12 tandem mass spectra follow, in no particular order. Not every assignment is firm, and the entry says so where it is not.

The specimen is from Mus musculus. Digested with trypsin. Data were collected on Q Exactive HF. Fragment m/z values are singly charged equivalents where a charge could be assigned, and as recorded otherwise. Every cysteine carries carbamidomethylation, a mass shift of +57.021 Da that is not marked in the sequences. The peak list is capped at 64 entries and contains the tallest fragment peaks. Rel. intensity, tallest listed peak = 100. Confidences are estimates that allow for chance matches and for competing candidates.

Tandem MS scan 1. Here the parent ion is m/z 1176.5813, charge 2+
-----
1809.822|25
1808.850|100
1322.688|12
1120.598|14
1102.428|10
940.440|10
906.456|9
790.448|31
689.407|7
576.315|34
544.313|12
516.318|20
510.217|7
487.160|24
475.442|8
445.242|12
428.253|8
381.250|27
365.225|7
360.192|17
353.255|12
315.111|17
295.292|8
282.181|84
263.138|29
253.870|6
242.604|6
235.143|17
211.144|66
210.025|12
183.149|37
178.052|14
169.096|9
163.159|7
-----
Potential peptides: {"VYPLAPGCGDTTGSSVTLGCLVK": "fairly high"}
Explained intensity: 61%; Order not fixed by the main ion series: V1-Y2, P6-D10, G13-V16, G19-K23
What each peak is: 235.143 a2, 263.138 b2, 282.181 internal PLA, 315.111 internal PGC, 360.192 b3, 445.242 internal YPLA, 487.160 internal PGCGD, 516.318 a5, 544.313 b5, 576.315 y5, 689.407 y6, 790.448 y7, 940.440 y19 2+, 1120.598 y11, 1322.688 y13, 1808.850 y18

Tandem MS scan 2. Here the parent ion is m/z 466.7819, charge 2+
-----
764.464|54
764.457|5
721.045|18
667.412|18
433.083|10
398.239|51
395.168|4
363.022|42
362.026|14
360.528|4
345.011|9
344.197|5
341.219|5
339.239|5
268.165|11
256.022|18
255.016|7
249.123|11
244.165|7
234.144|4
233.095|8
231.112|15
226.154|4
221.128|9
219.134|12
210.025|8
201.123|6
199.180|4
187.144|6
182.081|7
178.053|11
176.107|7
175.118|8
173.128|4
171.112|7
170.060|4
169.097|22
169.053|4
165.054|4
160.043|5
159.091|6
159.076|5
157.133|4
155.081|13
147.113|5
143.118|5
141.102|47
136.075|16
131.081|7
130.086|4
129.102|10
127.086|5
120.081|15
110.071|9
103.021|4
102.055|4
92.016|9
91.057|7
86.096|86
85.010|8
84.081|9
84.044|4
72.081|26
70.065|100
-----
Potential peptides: {"PAPGLVPGPK": "high"}
Explained intensity: 56%; Order not fixed by the main ion series: P1-A2, G4-V6, P7-G8
What each peak is: 70.065 P immonium, 72.081 V immonium, 84.081 K-NH3 immonium, 86.096 L/I immonium, 127.086 internal PG-CO, 129.102 y1-H2O, 130.086 y1-NH3, 141.102 a2, 143.118 internal GL-CO, 147.113 y1, 155.081 internal PG, 169.097 b2, 171.112 internal GL, 226.154 y2-H2O, 244.165 y2, 268.165 internal PGL, 398.239 y4, 667.412 y7, 764.464 y8

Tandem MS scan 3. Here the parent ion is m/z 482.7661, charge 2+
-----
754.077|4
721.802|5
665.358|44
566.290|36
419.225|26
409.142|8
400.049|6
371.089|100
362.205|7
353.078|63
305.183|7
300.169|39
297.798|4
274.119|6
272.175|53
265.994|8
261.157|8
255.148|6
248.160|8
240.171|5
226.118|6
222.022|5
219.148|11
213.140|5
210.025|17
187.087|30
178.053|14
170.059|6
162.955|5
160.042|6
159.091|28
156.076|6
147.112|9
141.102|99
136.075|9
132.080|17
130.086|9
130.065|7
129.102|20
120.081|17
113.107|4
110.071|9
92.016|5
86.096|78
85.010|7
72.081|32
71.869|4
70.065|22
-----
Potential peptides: none found

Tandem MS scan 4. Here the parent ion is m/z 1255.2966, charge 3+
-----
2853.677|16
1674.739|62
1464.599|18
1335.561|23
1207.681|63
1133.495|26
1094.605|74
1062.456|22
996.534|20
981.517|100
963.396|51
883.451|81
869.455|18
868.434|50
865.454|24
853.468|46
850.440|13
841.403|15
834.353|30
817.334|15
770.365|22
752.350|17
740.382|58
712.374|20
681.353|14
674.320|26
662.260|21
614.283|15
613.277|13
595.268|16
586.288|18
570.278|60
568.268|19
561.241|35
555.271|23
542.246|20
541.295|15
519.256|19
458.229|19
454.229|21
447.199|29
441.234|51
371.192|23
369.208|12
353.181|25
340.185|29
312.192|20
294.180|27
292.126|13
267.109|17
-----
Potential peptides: {"IIPTLEEGLQLPSPTATSQLPLESDAVECLNYQH": "fairly high"}
Explained intensity: 57%; Order not fixed by the main ion series: I1-G8, L9-Q10, P12-L20, P21-L22, S24-D25, Y32-H34
What each peak is: 267.109 y2-NH3, 294.180 internal IPT-H2O, 312.192 internal IPT, 340.185 internal PLE, 371.192 internal PTAT, 441.234 internal PTLE, 447.199 y3, 454.229 internal PSPTA, 519.256 internal LNYQ, 542.246 internal PLESD, 555.271 internal PSPTAT, 561.241 y4, 570.278 internal PTLEE, 613.277 internal PLESDA, 674.320 y5, 817.334 y6-NH3, 834.353 y6, 853.468 b8, 963.396 y7, 1062.456 y8, 1094.605 b10, 1133.495 y9, 1207.681 b11, 1335.561 y11, 1464.599 y12, 1674.739 y14

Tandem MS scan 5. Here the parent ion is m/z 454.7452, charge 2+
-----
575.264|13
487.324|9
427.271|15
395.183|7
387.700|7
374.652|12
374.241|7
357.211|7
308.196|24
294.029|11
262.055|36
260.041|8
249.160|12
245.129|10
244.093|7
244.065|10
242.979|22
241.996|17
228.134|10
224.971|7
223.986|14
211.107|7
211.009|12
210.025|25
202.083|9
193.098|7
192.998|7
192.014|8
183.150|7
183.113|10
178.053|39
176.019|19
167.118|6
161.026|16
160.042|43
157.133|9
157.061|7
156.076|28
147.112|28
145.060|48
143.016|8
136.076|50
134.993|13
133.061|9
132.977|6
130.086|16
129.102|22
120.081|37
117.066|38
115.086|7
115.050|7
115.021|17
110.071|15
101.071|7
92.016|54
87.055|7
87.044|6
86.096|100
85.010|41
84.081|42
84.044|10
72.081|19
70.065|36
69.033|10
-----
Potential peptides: {"SGGGYLNIK": "medium"}
What each peak is: 84.081 K-NH3 immonium, 86.096 L/I immonium, 87.055 N immonium, 117.066 a2, 129.102 y1-H2O, 130.086 y1-NH3, 136.076 Y immonium, 145.060 b2, 147.112 y1, 202.083 b3, 357.211 y3-NH3, 374.241 y3, 487.324 y4

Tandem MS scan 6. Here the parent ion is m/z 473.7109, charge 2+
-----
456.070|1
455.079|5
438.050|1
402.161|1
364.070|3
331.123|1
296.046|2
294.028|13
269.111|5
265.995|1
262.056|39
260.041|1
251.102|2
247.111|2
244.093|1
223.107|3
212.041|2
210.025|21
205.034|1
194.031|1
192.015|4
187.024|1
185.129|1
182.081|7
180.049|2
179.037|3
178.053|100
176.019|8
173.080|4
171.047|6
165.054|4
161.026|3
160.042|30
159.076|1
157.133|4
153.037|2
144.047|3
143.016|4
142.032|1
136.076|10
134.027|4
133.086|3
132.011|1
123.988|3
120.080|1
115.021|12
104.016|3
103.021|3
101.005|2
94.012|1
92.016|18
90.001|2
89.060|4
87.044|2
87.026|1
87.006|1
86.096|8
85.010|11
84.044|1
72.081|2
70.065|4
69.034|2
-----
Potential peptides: {"ASENIYSY": "low"}
What each peak is: 84.044 E-H2O immonium, 86.096 L/I immonium, 136.076 Y immonium, 159.076 b2, 182.081 y1, 251.102 y2-H2O, 269.111 y2, 402.161 b4

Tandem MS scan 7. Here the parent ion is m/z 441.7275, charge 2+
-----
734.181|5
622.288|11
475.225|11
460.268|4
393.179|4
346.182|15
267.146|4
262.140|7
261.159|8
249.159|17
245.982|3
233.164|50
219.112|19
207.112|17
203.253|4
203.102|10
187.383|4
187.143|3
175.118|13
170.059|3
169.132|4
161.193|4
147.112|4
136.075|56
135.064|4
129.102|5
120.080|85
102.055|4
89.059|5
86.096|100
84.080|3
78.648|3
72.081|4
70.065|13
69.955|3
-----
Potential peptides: {"LFFEGNR": "low"}
What each peak is: 86.096 L/I immonium, 102.055 E immonium, 120.080 F immonium, 175.118 y1, 233.164 a2, 261.159 b2, 346.182 y3, 475.225 y4, 622.288 y5

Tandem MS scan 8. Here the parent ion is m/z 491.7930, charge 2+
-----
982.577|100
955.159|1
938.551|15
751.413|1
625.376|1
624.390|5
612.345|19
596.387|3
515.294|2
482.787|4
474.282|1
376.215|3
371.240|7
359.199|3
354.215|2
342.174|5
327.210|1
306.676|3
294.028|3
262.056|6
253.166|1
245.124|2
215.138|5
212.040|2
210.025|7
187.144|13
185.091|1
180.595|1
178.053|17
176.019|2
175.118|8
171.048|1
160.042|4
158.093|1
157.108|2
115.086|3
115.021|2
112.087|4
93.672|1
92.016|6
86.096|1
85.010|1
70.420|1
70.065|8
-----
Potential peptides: {"TLRPGVPSR": "high"}
Explained intensity: 71%; Order not fixed by the main ion series: T1-L2, G5-V6, P7-S8
What each peak is: 70.065 P immonium, 86.096 L/I immonium, 112.087 R-NH3 immonium, 157.108 y1-H2O, 158.093 y1-NH3, 175.118 y1, 187.144 a2, 215.138 b2, 245.124 y2-NH3, 306.676 y6 2+, 342.174 y3-NH3, 354.215 b3-NH3, 359.199 y3, 371.240 b3, 376.215 y7-NH3 2+, 482.787 prec-H2O 2+, 515.294 y5, 596.387 a6, 612.345 y6, 624.390 b6, 751.413 y7-NH3, 982.577 prec

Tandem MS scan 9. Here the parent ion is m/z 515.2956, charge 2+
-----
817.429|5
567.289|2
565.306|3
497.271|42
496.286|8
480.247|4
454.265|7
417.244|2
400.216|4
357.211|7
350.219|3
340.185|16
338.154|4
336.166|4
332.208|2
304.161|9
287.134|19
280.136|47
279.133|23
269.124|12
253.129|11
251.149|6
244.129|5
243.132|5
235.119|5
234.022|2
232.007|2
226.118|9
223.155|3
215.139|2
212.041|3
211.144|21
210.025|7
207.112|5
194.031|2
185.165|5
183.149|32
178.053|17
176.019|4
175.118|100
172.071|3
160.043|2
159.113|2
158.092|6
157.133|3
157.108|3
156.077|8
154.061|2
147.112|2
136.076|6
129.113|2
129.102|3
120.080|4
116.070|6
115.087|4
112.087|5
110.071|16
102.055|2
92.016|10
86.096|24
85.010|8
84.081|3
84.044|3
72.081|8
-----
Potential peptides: {"VIHLSNLPH": "medium"}
What each peak is: 72.081 V immonium, 86.096 L/I immonium, 110.071 H immonium, 156.077 y1, 185.165 a2, 235.119 y2-H2O, 253.129 y2, 332.208 b3-H2O, 350.219 b3, 400.216 y7-H2O 2+, 567.289 y5, 817.429 y7

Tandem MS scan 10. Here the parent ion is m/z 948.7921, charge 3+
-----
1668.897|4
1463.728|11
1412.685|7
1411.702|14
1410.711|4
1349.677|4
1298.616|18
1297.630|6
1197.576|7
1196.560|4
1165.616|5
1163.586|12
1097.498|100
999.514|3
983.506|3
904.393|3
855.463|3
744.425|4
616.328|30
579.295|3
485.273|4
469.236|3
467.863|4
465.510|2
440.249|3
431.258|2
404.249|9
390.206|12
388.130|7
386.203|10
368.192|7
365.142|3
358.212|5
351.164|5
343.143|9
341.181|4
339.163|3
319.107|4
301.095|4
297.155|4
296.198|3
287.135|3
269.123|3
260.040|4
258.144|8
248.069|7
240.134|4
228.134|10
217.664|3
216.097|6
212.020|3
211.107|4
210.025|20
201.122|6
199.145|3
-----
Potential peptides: {"ISCSASQGISNYLNWYQQKPDGTVK": "fairly high"}
Explained intensity: 29%; Order not fixed by the main ion series: I1-S2, C3-L13, W15-Q18, P20-D21, G22-K25
What each peak is: 201.122 b2, 240.134 internal GIS-H2O, 258.144 internal GIS, 269.123 internal ASQ-H2O, 287.135 internal ASQ, 301.095 internal CSA-H2O, 319.107 internal CSA, 341.181 internal KPD, 343.143 b3-H2O, 365.142 internal SNY, 386.203 internal SQGI, 404.249 y4, 469.236 internal QKPD, 616.328 y6, 744.425 y7, 855.463 y8-NH3, 983.506 y9-NH3, 1349.677 y11, 1463.728 y12

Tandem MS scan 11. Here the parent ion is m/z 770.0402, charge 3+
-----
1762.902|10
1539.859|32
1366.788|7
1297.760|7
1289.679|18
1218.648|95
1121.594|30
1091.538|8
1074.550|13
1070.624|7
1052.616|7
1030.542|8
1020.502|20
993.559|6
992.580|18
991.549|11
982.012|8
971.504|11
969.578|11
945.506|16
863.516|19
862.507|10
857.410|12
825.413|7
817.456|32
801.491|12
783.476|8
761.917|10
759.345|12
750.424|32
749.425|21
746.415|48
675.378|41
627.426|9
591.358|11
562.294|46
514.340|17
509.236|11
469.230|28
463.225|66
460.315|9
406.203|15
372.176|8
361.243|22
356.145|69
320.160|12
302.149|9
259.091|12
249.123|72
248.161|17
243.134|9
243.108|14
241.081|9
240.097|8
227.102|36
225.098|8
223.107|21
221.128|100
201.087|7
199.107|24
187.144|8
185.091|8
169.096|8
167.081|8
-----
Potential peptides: {"YSNN[+0.9840]GAALAELEEQAALVGSGSR": "medium", "YSN[+0.9840]NGAALAELEEQAALVGSGSR": "very low"}
The site of the modification is ambiguous.
What each peak is, taking the likeliest candidate: 223.107 a2, 302.149 y3-NH3, 372.176 internal ELE, 406.203 y4, 463.225 y5, 562.294 y6, 675.378 y7, 746.415 y8, 817.456 y9, 945.506 y10, 1020.502 y21-H2O 2+, 1074.550 y11

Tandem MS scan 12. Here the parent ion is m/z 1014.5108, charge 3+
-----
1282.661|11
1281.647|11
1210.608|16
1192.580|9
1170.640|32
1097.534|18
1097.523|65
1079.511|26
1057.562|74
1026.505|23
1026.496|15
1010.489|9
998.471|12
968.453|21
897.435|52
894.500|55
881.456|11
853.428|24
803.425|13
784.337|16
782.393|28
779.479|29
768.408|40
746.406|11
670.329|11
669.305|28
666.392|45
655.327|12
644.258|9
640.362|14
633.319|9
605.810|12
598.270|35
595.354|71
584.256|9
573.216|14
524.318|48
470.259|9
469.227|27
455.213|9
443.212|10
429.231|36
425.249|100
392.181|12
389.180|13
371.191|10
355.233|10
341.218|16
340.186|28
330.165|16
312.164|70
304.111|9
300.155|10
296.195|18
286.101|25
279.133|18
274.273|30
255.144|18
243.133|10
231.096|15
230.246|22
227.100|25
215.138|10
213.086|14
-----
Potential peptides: {"VTLDPELEEALASASDTELYDLAAVLGVH": "high"}
Explained intensity: 70%; Order not fixed by the main ion series: V1-D4, P5-E6, S13-E18, V28-H29
What each peak is: 213.086 internal DP, 215.138 internal TL, 227.100 internal PE, 231.096 internal TE, 243.133 internal EL, 255.144 y2, 286.101 internal SDT-H2O, 296.195 b3-H2O, 300.155 internal DLA, 304.111 internal SDT, 312.164 y3, 330.165 internal TLD, 340.186 internal PEL, 341.218 internal AVLG, 355.233 internal LAAV, 371.191 internal DLAA, 392.181 internal LYD, 425.249 y4, 429.231 b4, 443.212 internal LEEA, 455.213 internal LDPE, 469.227 internal PELE, 524.318 y5, 595.354 y6, 598.270 internal PELEE, 655.327 b6, 666.392 y7, 669.305 internal PELEEA, 768.408 b7, 779.479 y8, 894.500 y9, 1026.496 b9, 1057.562 y10, 1079.511 b10-H2O, 1097.534 b10, 1170.640 y11, 1210.608 b11, 1281.647 b12, 1282.661 b12 M+1